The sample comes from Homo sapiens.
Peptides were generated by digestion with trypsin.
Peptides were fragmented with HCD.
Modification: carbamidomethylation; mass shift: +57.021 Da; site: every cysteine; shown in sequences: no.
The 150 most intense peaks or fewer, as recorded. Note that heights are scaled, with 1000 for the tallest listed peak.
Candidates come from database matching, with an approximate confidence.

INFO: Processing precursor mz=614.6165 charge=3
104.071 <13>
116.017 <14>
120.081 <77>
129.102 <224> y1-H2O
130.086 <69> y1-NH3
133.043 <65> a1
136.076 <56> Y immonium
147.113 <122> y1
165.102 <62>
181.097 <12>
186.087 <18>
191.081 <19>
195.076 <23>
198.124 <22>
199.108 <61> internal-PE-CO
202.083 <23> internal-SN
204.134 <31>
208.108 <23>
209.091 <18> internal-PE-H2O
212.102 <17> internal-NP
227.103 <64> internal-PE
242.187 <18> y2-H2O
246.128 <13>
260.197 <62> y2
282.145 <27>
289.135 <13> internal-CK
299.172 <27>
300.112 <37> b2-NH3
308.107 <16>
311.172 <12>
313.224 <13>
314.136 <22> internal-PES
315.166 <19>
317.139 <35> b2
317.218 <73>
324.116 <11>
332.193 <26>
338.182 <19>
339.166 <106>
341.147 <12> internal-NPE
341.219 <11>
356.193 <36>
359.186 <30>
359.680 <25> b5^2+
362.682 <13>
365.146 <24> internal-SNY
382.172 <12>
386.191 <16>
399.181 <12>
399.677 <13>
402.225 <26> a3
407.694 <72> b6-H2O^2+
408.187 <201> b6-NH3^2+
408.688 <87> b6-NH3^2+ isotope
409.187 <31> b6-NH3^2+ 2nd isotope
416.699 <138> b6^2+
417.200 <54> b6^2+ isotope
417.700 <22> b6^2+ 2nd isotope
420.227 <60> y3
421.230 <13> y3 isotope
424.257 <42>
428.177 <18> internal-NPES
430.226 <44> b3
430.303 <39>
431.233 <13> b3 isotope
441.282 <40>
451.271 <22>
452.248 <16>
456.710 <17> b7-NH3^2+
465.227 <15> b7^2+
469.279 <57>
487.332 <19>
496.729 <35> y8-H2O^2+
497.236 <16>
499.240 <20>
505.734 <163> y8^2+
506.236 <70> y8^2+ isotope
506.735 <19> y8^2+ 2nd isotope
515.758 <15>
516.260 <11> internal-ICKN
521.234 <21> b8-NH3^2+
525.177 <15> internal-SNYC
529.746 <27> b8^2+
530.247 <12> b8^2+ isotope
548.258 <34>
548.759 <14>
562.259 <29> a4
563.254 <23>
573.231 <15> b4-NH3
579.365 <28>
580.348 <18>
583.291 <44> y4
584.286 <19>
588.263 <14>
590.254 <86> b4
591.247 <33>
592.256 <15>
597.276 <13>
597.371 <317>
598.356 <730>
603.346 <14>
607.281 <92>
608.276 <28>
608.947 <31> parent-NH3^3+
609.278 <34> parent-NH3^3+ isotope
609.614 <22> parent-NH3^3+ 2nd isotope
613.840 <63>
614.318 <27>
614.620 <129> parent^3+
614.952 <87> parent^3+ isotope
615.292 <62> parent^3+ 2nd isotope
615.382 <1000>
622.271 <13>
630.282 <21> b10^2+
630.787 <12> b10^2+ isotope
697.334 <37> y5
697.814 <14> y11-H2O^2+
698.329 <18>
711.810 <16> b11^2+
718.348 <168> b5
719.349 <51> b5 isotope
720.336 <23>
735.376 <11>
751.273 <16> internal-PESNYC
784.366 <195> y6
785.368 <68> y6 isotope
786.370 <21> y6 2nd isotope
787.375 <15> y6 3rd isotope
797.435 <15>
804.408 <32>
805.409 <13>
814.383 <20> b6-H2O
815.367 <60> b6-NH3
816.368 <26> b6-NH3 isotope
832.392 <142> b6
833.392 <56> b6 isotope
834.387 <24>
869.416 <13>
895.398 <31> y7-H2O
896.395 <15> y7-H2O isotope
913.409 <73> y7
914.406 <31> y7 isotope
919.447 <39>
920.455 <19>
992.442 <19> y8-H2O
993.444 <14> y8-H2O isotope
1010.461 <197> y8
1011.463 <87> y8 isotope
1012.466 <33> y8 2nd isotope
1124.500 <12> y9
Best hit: CRICKNPESNYCLK
Confidence in the match: 90%
Mods: only the fixed ones
Elemental formula: C75H124N24O24S3
Mass error: -5.7 ppm
Cleavages seen: 12 of 13
Precursor neutral mass: 1840.828 Da
Order not fixed by the main ion series: C1-R2